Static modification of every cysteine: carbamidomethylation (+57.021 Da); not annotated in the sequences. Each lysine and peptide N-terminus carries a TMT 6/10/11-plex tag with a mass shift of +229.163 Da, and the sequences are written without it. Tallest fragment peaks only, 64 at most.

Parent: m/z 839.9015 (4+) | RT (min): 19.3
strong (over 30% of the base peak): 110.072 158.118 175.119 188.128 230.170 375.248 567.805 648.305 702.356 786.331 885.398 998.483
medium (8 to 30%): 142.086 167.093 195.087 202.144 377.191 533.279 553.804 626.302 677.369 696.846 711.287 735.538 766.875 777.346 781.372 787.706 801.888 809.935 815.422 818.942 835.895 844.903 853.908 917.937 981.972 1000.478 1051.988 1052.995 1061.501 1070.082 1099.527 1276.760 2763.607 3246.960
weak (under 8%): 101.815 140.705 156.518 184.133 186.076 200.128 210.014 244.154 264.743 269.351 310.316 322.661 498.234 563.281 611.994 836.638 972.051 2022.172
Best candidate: SSEDEKPGDESSQQTGHTIVCAHQDR, near certain, 99%
Modifications: only the fixed ones
Chemical formula: C130[13C]8H220N40[15N]2O53S
Monoisotopic mass: 3355.5741 Da
Precursor mass error: +0.8 ppm
Share of listed intensity explained: 56%
Cleavages seen: 15 of 25
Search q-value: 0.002
Protein's organism: Mus musculus
Observed mass: 3355.577 Da
Residues the ladder does not order: S1-E3, P7-D9, T15-H17, A22-D25
Fragment ions: imm H (110.072); internal GH-CO (167.093); y1+ (175.119); internal GH (195.087); whole tag (230.170); b3+ (533.279); b6++ (567.805); y5+ (626.302); b4+ (648.305); b9++ (702.356); b10++ (766.875); b5+ (777.346); y6+ (786.331); b12-H2O++ (844.903); b12++ (853.908); y7+ (885.398); b13++ (917.937); b14++ (981.972); y8+ (998.483); b16-H2O++ (1051.988); b25+++ (1061.501); y9+ (1099.527)

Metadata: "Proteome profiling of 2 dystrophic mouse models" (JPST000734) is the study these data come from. Origin (species): Mus musculus. Sample details: strain: C57BL/6 background; material: tibialis anterior muscle; health: mixed: healthy and Duchenne muscular dystrophy models; multiplexed genotypes: wild type, mdx, mdx52 (3 mice each); fraction: IEF fraction 55. The peptides come from proteins digested with trypsin. The fragmentation method was HCD, and the measurements were made on Q Exactive.